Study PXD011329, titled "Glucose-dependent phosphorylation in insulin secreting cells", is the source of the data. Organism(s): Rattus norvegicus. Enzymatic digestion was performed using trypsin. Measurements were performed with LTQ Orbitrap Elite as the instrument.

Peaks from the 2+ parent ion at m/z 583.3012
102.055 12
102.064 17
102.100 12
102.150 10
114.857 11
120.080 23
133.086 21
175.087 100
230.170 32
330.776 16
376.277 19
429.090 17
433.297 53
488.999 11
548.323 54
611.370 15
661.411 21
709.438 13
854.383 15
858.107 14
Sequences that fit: {"(ac)-M(ox)WM(ox)IPGK(tmt)": 0.85, "other": 0.15}
Molecular formula: C50[13C]4H85N10[15N]O13S2 | Theoretical neutral mass: 1164.5874 Da | Cleavages seen: 2 of 6 | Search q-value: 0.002 | Protein: Olfactory receptor family 10 subfamily AK member 7F (Or10ak7f, D3ZIZ3) | Protein positions: 1-7 | Protein's organism: Rattus norvegicus | Observed mass: 1164.588 Da | Order not shown by the fragments: M1-P5
Matched peaks: {"y1": 376.28, "y2": 433.30, "whole tag": 230.17}